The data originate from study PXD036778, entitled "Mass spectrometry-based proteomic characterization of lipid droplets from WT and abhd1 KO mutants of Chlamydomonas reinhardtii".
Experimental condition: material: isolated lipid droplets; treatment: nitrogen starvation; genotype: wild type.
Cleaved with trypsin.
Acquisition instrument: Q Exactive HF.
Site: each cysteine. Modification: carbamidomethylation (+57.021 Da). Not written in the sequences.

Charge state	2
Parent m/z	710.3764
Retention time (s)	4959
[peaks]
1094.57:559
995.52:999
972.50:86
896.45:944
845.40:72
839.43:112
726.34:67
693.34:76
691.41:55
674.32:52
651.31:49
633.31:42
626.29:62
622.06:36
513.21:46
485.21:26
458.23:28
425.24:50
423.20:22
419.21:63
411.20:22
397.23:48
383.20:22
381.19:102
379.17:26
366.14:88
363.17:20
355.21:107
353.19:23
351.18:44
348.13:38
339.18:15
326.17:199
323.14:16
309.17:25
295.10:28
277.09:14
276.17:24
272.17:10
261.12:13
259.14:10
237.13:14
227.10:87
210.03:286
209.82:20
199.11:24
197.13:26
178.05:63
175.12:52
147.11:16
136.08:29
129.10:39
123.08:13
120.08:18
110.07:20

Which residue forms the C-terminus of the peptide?
Arginine [R].

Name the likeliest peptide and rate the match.
VPEVVGLTYGETR 99%

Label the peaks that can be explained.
{"y1": 175.12, "y2": 276.17, "y6": 726.34, "y7": 839.43, "y8": 896.45, "y9": 995.52, "y10": 1094.57, "b2": 197.13, "b3": 326.17, "b4": 425.24, "y2-NH3": 259.14, "internal PE-CO": 199.11, "internal PE": 227.10, "Imm-Y": 136.08}

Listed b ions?
b2, b3 and b4.

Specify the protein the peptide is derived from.
CASTOR/POLLUX/SYM8 ion channel conserved domain-containing protein (CHLRE_14g615800v5, A0A2K3CXK4), residues 445 to 457.

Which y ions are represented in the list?
y1, y2, y6, y7, y8, y9 and y10.